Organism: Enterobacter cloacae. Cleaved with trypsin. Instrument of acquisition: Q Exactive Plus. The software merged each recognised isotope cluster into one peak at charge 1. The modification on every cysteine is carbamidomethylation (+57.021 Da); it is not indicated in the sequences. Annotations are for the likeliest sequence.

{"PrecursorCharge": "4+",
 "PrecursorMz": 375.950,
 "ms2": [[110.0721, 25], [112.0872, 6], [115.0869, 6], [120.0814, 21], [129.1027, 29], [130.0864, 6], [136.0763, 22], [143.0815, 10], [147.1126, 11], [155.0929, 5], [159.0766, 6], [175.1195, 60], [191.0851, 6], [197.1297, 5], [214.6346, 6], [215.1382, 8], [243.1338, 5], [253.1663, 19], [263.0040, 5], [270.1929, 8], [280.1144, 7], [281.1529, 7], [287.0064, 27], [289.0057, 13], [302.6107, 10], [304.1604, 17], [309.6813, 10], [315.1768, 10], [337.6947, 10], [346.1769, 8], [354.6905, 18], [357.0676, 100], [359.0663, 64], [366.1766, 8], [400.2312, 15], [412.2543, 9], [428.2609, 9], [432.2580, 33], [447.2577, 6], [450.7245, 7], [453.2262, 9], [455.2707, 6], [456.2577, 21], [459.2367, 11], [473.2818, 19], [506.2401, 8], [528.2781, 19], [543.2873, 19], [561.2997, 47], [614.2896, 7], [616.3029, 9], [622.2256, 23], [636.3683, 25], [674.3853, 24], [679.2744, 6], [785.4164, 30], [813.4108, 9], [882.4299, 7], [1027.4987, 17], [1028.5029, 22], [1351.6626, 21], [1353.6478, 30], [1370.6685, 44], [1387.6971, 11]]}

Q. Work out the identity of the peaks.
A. {"y1": 175.1195, "y2": 304.1604, "y3": 432.2580, "y4": 561.2997, "y4 2+": 281.1529, "y5": 674.3853, "y5 2+": 337.6947, "y7 2+": 459.2367, "y10 2+": 616.3029, "y11": 1387.6971, "b2": 270.1929, "b4": 456.2577, "y4-H2O": 543.2873, "y6-H2O": 785.4164, "y7-NH3 2+": 450.7245, "y8-NH3": 1028.5029, "y11-NH3": 1370.6685, "b2-NH3": 253.1663, "a4": 428.2609, "R-NH3 immonium": 112.0872}

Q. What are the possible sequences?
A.
#1 IRGEQNELEKER | 99%

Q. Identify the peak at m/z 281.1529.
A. m/z 281.1529 is identified as y4 2+, representing the last 4 residues (EKER), charge 2+.

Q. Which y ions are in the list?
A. y1, y2, y3, y4, y5, y7, y10 and y11.

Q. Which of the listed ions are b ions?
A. b2 and b4.

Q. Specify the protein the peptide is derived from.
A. DNA topoisomerase 4 subunit A (parC, A0A330G620), residues 433 to 444; the same sequence is also encoded elsewhere (other genes: 1).